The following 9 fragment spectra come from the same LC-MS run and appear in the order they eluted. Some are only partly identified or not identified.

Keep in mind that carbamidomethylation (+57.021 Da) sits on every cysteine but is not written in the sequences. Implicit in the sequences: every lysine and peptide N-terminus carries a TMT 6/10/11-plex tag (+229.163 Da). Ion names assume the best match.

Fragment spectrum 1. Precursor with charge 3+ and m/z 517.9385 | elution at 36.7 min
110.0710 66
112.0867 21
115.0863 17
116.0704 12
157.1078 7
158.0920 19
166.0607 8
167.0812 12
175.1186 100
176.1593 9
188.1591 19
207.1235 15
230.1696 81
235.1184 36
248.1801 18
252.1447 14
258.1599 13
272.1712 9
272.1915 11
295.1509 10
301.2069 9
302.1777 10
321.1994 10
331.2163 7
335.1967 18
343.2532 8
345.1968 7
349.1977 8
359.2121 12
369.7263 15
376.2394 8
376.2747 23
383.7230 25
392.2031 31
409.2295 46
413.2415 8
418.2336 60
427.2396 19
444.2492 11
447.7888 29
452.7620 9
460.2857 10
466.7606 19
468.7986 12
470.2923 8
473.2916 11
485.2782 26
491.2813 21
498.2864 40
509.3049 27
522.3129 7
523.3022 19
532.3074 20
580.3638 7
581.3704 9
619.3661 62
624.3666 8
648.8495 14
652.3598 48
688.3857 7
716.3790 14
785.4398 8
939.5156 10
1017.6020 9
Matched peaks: 175.1186 -> y1 +R, 409.2295 -> y3 +PH, 522.3129 -> y4 +L, 619.3661 -> y5 +P, 359.2121 -> b1 +E, 258.1599 -> b2^2+ +R, 335.1967 -> b4^2+ +PG, 383.7230 -> b5^2+ +P, 157.1078 -> y1-18, 158.0920 -> y1-17, 295.1509 -> y2-17, 392.2031 -> y3-17, 688.3857 -> y6-98, 785.4398 -> y7-98, 939.5156 -> y9-98, 498.2864 -> b2-17, 652.3598 -> b4-17, 418.2336 -> b6-98^2+, 466.7606 -> b7-98^2+, 523.3022 -> b8-98^2+, 331.2163 -> a1, 485.2782 -> prec-98^3+, 207.1235 -> internal PH-28, 235.1184 -> internal PH, 110.0710 -> immonium H, 112.0867 -> immonium R-17, 230.1696 -> whole tag
Sequence: ERPGPS(+79.97)PLPHR
How sure: very strong
Modifications: phosphorylation on S6; Chemical formula: C62[13C]4H108N20[15N]O20P; Precursor mass error: +1.0 ppm; Cleavages seen: 8 of 10; Peptide ends: one end was not made by the enzyme

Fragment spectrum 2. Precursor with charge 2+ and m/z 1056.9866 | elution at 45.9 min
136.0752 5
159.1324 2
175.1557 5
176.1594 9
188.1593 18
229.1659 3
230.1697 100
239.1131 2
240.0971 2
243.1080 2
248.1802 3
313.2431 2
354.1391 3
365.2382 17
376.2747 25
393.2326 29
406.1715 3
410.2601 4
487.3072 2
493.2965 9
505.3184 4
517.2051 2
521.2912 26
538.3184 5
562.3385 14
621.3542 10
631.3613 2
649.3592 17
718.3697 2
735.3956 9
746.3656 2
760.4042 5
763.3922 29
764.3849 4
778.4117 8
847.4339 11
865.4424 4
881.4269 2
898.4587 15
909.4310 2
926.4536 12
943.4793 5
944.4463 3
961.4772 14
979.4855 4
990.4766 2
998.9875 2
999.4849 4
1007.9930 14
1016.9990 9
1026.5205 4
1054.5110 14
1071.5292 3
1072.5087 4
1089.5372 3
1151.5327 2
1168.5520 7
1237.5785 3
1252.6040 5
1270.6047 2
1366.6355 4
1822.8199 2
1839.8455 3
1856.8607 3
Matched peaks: 376.2747 -> y1 +K, 505.3184 -> y2 +E, 562.3385 -> y3 +G, 778.4117 -> y5 +ES, 393.2326 -> b1 +Y, 521.2912 -> b2 +Q, 763.3922 -> b4 +QN, 926.4536 -> b5 +Y, 1054.5110 -> b6 +Q, 1168.5520 -> b7 +N, 487.3072 -> y2-18, 631.3613 -> y4-18, 760.4042 -> y5-18, 847.4339 -> y6-98, 961.4772 -> y7-98, 1089.5372 -> y8-98, 1252.6040 -> y9-98, 746.3656 -> b4-17, 909.4310 -> b5-17, 1151.5327 -> b7-17, 1237.5785 -> b8-98, 365.2382 -> a1, 493.2965 -> a2, 621.3542 -> a3, 735.3956 -> a4, 898.4587 -> a5, 1026.5205 -> a6, 1007.9930 -> prec-98^2+, 243.1080 -> internal QN, 406.1715 -> internal QNY, 136.0752 -> immonium Y, 230.1697 -> whole tag
Sequence: YQQNYQNS(+79.97)ESGEK
How sure: strong
Runners-up: YQQNYQNSES(+79.97)GEK, very weak
Too few site-determining ions to place the modification firmly.
Modifications: phosphorylation on S8; Chemical formula: C81[13C]8H136N21[15N]2O34P; Precursor mass error: +0.9 ppm; Cleavages seen: 10 of 12; Peptide ends: one end was not made by the enzyme

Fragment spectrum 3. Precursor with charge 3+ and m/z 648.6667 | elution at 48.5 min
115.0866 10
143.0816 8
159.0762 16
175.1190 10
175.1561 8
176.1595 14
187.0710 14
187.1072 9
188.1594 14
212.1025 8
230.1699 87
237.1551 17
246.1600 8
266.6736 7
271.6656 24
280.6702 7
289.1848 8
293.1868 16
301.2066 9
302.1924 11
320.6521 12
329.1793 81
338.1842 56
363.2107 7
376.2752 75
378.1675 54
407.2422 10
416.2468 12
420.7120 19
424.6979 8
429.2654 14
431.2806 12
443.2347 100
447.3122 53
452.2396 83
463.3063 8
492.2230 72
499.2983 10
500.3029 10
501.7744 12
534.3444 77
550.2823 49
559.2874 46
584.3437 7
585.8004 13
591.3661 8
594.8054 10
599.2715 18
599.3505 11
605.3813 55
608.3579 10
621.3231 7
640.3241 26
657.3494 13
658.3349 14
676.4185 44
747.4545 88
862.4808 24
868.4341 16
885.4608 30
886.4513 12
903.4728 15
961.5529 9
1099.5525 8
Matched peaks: 376.2752 -> y1 +K, 447.3122 -> y2 +A, 534.3444 -> y3 +S, 605.3813 -> y4 +A, 676.4185 -> y5 +A, 747.4545 -> y6 +A, 237.1551 -> b2^2+ +SR, 320.6521 -> b3^2+ +S(+79.97), 378.1675 -> b4^2+ +D, 492.2230 -> b6^2+ +ID, 271.6656 -> b3-98^2+, 657.3494 -> b4-98, 329.1793 -> b4-98^2+, 885.4608 -> b6-98, 443.2347 -> b6-98^2+, 115.0866 -> internal AA-28, 143.0816 -> internal AA, 159.0762 -> internal AS, 230.1699 -> whole tag
Sequence: SRS(+79.97)DIDVNAAASAK with an M+1 precursor
How sure: moderate
Runners-up: S(+79.97)RSDIDVNAAASAK with an M+1 precursor, very weak
Too few site-determining ions to place the modification firmly.

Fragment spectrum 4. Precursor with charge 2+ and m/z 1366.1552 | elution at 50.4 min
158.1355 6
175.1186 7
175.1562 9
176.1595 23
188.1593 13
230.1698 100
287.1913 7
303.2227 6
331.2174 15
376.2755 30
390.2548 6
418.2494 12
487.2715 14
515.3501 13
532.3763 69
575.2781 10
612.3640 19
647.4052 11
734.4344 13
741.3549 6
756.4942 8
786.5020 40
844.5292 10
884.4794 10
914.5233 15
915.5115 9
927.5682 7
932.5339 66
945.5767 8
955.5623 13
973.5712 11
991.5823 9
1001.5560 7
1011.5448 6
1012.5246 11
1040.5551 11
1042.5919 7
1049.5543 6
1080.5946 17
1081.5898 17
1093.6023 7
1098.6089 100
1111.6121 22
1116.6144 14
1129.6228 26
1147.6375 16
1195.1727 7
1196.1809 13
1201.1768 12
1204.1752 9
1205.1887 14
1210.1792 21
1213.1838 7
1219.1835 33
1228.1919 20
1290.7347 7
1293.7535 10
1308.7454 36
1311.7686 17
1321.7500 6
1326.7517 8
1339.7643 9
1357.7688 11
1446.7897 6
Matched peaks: 376.2755 -> y1 +K, 532.3763 -> y2 +R, 647.4052 -> y3 +D, 734.4344 -> y4 +S, 932.5339 -> y6 +PT, 331.2174 -> b1 +T, 418.2494 -> b2 +S, 991.5823 -> b5 +SKE, 515.3501 -> y2-17, 914.5233 -> y6-18, 915.5115 -> y6-17, 1001.5560 -> y7-98, 1098.6089 -> y8-98, 1308.7454 -> y10-98, 487.2715 -> b3-18, 844.5292 -> b4-18, 973.5712 -> b5-18, 303.2227 -> a1, 390.2548 -> a2, 230.1698 -> whole tag
Sequence: TSSKES(+79.97)S(+79.97)PIPS(+79.97)PTSDRK
How sure: strong
Runners-up: TSS(+79.97)KESS(+79.97)PIPS(+79.97)PTSDRK, very weak
Too few site-determining ions to place the modification firmly.
Modifications: phosphorylation on S6, phosphorylation on S7 and phosphorylation on S11; Chemical formula: C98[13C]12H189N25[15N]3O45P3; Precursor mass error: +2.6 ppm; Cleavages seen: 8 of 16

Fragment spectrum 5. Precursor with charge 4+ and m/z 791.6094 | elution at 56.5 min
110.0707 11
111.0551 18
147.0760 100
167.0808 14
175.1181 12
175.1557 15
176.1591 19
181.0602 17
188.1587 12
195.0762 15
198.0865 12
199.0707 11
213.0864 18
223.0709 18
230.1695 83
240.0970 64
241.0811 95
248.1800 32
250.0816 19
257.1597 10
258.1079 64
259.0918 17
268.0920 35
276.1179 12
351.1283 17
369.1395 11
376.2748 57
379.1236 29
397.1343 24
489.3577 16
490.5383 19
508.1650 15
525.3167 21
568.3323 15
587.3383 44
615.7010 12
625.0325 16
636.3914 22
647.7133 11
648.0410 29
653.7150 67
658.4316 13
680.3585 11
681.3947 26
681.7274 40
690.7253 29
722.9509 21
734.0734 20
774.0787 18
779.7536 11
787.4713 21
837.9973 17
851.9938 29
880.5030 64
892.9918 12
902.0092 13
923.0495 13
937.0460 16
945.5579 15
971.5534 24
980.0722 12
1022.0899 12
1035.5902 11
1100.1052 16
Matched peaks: -
Sequence: no confident match

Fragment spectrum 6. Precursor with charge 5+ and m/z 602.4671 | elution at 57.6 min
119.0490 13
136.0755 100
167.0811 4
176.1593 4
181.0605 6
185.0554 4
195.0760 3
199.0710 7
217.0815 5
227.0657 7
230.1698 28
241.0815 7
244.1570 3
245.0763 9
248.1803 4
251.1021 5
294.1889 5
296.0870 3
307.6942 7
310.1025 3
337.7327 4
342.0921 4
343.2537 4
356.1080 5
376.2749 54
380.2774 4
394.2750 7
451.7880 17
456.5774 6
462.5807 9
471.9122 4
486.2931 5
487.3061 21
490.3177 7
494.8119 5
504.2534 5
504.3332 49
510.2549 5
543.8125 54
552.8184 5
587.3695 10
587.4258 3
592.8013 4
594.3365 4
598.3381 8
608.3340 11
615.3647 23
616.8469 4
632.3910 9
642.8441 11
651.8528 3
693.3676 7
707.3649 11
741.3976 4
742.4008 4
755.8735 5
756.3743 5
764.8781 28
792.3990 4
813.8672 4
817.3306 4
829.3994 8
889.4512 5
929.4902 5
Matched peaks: 376.2749 -> y1 +K, 504.3332 -> y2 +Q, 632.3910 -> y3 +Q, 587.4258 -> b1 +K, 337.7327 -> b2^2+ +S, 394.2750 -> b3^2+ +L, 451.7880 -> b4^2+ +D, 592.8013 -> b6^2+ +S(+79.97)D, 487.3061 -> y2-17, 244.1570 -> y2-17^2+, 615.3647 -> y3-17, 504.2534 -> y6-18^2+, 543.8125 -> b6-98^2+, 608.3340 -> b7-98^2+, 813.8672 -> b10-98^2+, 217.0815 -> internal DE-28, 227.0657 -> internal DE-18, 245.0763 -> internal DE, 136.0755 -> immonium Y, 230.1698 -> whole tag
Sequence: KSLDS(+79.97)DES(+79.97)EDEEDDYQQK with an M+1 precursor
How sure: moderate
Runners-up: KSLDS(+79.97)DESEDEEDDY(+79.97)QQK with an M+1 precursor, very weak
Too few site-determining ions to place the modification firmly.

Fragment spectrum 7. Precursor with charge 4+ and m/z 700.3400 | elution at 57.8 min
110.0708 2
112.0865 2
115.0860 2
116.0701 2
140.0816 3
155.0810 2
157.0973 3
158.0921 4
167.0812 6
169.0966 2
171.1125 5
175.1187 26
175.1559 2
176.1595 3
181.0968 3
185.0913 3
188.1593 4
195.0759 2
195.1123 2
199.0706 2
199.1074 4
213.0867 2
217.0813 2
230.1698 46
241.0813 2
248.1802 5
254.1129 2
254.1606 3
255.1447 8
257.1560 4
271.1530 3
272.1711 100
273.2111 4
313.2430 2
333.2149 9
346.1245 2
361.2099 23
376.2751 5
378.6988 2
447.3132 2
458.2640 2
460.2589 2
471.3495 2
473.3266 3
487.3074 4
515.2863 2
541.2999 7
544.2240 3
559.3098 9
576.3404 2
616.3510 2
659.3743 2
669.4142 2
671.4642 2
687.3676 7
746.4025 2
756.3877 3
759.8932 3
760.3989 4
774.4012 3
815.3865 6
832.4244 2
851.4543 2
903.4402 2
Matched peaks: 175.1187 -> y1 +R, 272.1711 -> y2 +P, 815.3865 -> y7, 361.2099 -> b1 +M, 458.2640 -> b2 +P, 559.3098 -> b3 +T, 687.3676 -> b4 +Q, 774.4012 -> b5 +S, 903.4402 -> b6 +E, 759.8932 -> b9^2+ +EEK, 158.0921 -> y1-17, 254.1606 -> y2-18, 255.1447 -> y2-17, 541.2999 -> b3-18, 756.3877 -> b5-18, 333.2149 -> a1, 659.3743 -> a4, 746.4025 -> a5, 157.0973 -> internal PS-28, 167.0812 -> internal PS-18, 171.1125 -> internal PT-28, 181.0968 -> internal PT-18, 185.0913 -> internal PS, 199.0706 -> internal SE-18, 199.1074 -> internal PT, 213.0867 -> internal DP, 217.0813 -> internal SE, 346.1245 -> internal SEE, 471.3495 -> internal KL, 487.3074 -> internal EK, 544.2240 -> internal PTTED, 616.3510 -> internal EEK, 112.0865 -> immonium R-17, 230.1698 -> whole tag, 760.3989 -> b9^2+ 13C
Sequence: MPTQSEEEKLS(+79.97)PSPTTEDPR with an M+1 precursor
How sure: weak
Runners-up: MPTQSEEEKLSPS(+79.97)PTTEDPR with an M+1 precursor, weak
Too few site-determining ions to place the modification firmly.

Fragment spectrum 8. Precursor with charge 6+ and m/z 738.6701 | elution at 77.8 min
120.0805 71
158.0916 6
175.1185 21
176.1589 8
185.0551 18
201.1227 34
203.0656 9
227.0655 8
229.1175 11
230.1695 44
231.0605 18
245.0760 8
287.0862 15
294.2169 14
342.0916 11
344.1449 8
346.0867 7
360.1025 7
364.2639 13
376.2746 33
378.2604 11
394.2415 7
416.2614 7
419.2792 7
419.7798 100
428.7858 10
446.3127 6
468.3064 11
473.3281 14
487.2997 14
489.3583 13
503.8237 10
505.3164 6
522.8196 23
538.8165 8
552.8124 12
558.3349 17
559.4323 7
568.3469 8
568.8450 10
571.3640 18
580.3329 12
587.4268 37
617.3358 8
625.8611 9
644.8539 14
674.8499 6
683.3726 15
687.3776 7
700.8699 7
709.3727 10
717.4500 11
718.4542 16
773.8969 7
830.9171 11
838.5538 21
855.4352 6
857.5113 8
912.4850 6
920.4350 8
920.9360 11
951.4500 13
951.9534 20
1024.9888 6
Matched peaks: 175.1185 -> y1 +R, 416.2614 -> y3 +QL, 487.2997 -> y4 +A, 558.3349 -> y5 +A, 687.3776 -> y6 +E, 522.8196 -> y7^2+ +K, 580.3329 -> y8^2+ +D, 644.8539 -> y9^2+ +E, 709.3727 -> y10^2+ +E, 773.8969 -> y11^2+ +E, 830.9171 -> y12^2+ +N, 587.4268 -> b1 +K, 294.2169 -> b1^2+, 378.2604 -> b3^2+ +PA, 552.8124 -> b6^2+ +T(+79.97)PA, 617.3358 -> b7^2+ +E, 674.8499 -> b8^2+ +D, 158.0916 -> y1-17, 700.8699 -> y10-17^2+, 951.4500 -> y15-98^2+, 1024.9888 -> y16-98^2+, 838.5538 -> b4-98, 419.7798 -> b4-98^2+, 468.3064 -> b5-98^2+, 503.8237 -> b6-98^2+, 568.3469 -> b7-98^2+, 625.8611 -> b8-98^2+, 683.3726 -> b9-98^2+, 920.4350 -> b13-98^2+, 559.4323 -> a1, 201.1227 -> internal DI-28, 203.0656 -> internal DD-28, 227.0655 -> internal ED-18, 229.1175 -> internal DI, 231.0605 -> internal DD, 245.0760 -> internal ED, 342.0916 -> internal EDD-18, 344.1449 -> internal DDI, 346.0867 -> internal DDD, 360.1025 -> internal EDD, 120.0805 -> immonium F, 230.1695 -> whole tag, 568.8450 -> b7-98^2+ 13C, 920.9360 -> b13-98^2+ 13C, 951.9534 -> y15-98^2+ 13C
Sequence: KPAT(+79.97)PAEDDEDDDIDLFGS(+79.97)DNEEEDKEAAQLR with an M+2 precursor
How sure: very strong
Modifications: phosphorylation on T4 and phosphorylation on S19; Chemical formula: C171[13C]12H287N42[15N]3O77P2; Cleavages seen: 16 of 31

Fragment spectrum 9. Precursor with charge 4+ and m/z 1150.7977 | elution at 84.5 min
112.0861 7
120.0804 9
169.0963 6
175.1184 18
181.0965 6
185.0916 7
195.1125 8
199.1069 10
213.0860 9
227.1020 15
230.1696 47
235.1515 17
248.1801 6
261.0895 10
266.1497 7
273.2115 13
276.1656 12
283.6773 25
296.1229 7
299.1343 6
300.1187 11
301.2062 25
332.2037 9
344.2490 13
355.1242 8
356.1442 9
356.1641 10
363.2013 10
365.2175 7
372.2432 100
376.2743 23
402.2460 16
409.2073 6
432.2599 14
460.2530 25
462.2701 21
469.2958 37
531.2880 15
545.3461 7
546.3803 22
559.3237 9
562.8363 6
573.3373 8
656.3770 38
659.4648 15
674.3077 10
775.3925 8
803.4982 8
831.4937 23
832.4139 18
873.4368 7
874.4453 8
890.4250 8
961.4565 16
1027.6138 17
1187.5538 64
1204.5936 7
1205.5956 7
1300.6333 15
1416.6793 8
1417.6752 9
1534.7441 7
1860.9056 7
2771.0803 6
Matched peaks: 175.1184 -> y1 +R, 402.2460 -> y4 +AGV, 531.2880 -> y5 +E, 266.1497 -> y5^2+, 832.4139 -> y8 +ATE, 961.4565 -> y9 +E, 1187.5538 -> y11 +PE, 1300.6333 -> y12 +L, 1534.7441 -> y14 +SF, 301.2062 -> b1 +A, 372.2432 -> b2 +A, 469.2958 -> b3 +P, 831.4937 -> b7, 1027.6138 -> b9-98, 273.2115 -> a1, 344.2490 -> a2, 803.4982 -> a7, 169.0963 -> internal AP, 185.0916 -> internal PD-28, 195.1125 -> internal PP, 199.1069 -> internal PE-28, 213.0860 -> internal PD, 227.1020 -> internal PE, 300.1187 -> internal PDS, 356.1442 -> internal PEE, 363.2013 -> internal APPP, 460.2530 -> internal PPPPA, 573.3373 -> internal PPPPAL, 112.0861 -> immonium R-17, 120.0804 -> immonium F, 230.1696 -> whole tag
Sequence: AAPPPPALT(+79.97)PDSQTVDSSCKT(+79.97)PEVSFLPEEATEEAGVR with an M+1 precursor
How sure: very weak
Runners-up: AAPPPPALT(+79.97)PDS(+79.97)QTVDSSCKTPEVSFLPEEATEEAGVR with an M+1 precursor, very weak; AAPPPPALT(+79.97)PDSQTVDS(+79.97)SCKTPEVSFLPEEATEEAGVR with an M+1 precursor, very weak; AAPPPPALT(+79.97)PDSQTVDSS(+79.97)CKTPEVSFLPEEATEEAGVR with an M+1 precursor, very weak
Too few site-determining ions to place the modification firmly.

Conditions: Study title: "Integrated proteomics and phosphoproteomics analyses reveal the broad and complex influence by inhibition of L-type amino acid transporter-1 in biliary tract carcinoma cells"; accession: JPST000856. The biological source of the sample is Homo sapiens. Recorded for this sample: strain: KKU-213; material: biliary tract cancer cells; extract: IMAC phosphopeptide enrichment. The peptides come from proteins digested with trypsin. Instrument | Q Exactive.